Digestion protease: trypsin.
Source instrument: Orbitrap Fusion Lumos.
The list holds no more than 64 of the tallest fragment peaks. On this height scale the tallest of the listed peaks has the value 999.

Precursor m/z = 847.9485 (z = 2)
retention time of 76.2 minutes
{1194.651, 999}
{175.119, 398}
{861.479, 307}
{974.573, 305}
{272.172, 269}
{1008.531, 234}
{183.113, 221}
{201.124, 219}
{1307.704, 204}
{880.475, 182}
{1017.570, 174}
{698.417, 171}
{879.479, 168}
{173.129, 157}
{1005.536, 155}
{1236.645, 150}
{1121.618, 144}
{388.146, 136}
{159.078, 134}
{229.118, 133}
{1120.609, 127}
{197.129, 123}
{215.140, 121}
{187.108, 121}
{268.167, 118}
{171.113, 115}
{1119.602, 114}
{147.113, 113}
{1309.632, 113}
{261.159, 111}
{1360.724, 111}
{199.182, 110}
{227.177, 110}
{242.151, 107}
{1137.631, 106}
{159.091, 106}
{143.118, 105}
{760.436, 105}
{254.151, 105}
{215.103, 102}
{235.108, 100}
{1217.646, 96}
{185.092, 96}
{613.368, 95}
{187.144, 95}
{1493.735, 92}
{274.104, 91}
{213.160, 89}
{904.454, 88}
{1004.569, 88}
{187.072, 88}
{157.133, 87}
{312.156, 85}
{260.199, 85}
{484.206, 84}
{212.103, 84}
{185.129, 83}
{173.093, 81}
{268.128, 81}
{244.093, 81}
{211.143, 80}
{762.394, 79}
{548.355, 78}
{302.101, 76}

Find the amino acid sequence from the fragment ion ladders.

Since the precursor at m/z 847.9485 has charge 2+, its neutral mass is 1693.882 Da.

From the C-terminus, the y series, with water plus one proton (19.018) as its origin:
y1 175.119: +156.101 = R
y2 272.172: +97.053 = P
y? 613.368: +341.196 = a stretch of undetermined residues
y? 760.436: +147.068 = F
y? 861.479: +101.043 = T
y? 974.573: +113.094 = L/I
y? 1137.631: +163.058 = Y
y? 1194.651: +57.020 = G
Beyond the last y ion, up to the whole peptide (MH+): 500.24 = a stretch of undetermined residues

b series, N-terminal end first, starting from the mass of a proton (1.007):
b2 159.078: +158.071 = a gap consistent with A + S, or G + T
b3 274.104: +115.026 = D
b4 388.146: +114.042 = N

Joining the ladders at b 388.146 and y 1194.651: 113.10 = L/I

That gives {158.071}DNLGYLTF{341.196}PR; these steps do not settle the rest. L stands for leucine or isoleucine, which have the same mass.

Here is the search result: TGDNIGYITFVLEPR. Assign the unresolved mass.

TG accounts for the 158.071 gap (calc. 158.069).
VLE accounts for the 341.196 gap (calc. 341.195).
Calculated mass 1693.868 Da; observed 1693.882 Da.

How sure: almost certain
Ion assignments: 159.078 is b2, 175.119 is y1, 272.172 is y2, 274.104 is b3, 388.146 is b4, 484.206 is b5-NH3, 613.368 is y5, 760.436 is y6, 861.479 is y7, 974.573 is y8, 1120.609 is y9-NH3, 1121.618 is y9-NH3 isotope, 1137.631 is y9, 1194.651 is y10